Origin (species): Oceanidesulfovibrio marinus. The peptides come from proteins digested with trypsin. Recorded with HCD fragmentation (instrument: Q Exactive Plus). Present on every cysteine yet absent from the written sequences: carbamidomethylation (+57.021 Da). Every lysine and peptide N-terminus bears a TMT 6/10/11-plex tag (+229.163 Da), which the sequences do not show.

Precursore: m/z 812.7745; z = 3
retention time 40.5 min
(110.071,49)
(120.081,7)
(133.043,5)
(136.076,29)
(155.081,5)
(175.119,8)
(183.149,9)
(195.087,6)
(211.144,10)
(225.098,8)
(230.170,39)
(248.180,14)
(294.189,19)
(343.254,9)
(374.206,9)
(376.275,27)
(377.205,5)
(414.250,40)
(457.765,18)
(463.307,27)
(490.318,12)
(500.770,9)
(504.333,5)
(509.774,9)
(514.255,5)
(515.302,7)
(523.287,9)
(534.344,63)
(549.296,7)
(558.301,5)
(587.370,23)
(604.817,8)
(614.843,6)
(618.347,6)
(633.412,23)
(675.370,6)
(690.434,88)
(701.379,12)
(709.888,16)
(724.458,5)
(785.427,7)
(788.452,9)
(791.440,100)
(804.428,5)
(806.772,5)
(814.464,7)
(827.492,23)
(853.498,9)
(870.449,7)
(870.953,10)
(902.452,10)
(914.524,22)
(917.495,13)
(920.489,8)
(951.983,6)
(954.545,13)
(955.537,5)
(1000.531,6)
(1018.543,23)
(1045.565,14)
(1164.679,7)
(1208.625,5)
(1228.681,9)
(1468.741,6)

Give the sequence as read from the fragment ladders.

Converting the precursor at m/z 812.7745 (3+) to neutral mass gives 2435.302 Da.

y ions in order from the C-terminus, measured from water plus a proton (19.018):
y1 376.275: +357.257 = K(+229.16)
y2 463.307: +87.032 = S
y3 534.344: +71.037 = A
y4 633.412: +99.068 = V
y5 690.434: +57.022 = G
y6 827.492: +137.058 = H
y7 914.524: +87.032 = S
y8 1045.565: +131.041 = M
y9 1208.625: +163.060 = Y
Last y -> MH+ (whole peptide): 1227.68 = an open gap

In the b series, reading runs from the N-terminus and begins at a proton (1.007):
b1 377.205: +376.198 = M(+15.99) with the terminal +229.16
b3 618.347: +241.142 = a mass that would fit L/I + Q
b4 675.370: +57.023 = G
b5 788.452: +113.082 = L/I
b6 917.495: +129.043 = E
b7 1018.543: +101.048 = T
b9 1228.681: +210.138 = a mass that would fit L/I + P

Partial sequence: M[Oxidation](241.142 Da)GLET(210.138 Da)YMSHGVASK. L is written for L/I.

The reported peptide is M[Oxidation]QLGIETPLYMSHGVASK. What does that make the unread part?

241.142: QL, 241.143 by calculation
210.138: PL, 210.137 by calculation
Total: 2435.296 Da calculated, 2435.302 Da from the precursor.

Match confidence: 99%
Matched peaks:
y1 376.275
y2 463.307
y3 534.344
y4 633.412
y5 690.434
y6 827.492
y6²⁺ 414.250
y7 914.524
y7²⁺ 457.765
y8 1045.565
y8²⁺ 523.287
y9 1208.625
y9²⁺ 604.817
y11²⁺ 709.888
b1 377.205
b3 618.347
b4 675.370
b5 788.452
b6 917.495
b7 1018.543
b9 1228.681
b14²⁺ 902.452
b15²⁺ 951.983
y11-NH3²⁺ 701.379
b5-CH4SO 724.458
b6-CH4SO 853.498
b7-CH4SO 954.545
b7-H2O 1000.531
b9-CH4SO 1164.679
precursor-CH4SO³⁺ 791.440
precursor-H2O³⁺ 806.772
internal-PL-CO 183.149
internal-HG 195.087
internal-PL 211.144
internal-SH 225.098
internal-PLY 374.206
immonium H 110.071
immonium Y 136.076
cleaved tag 230.170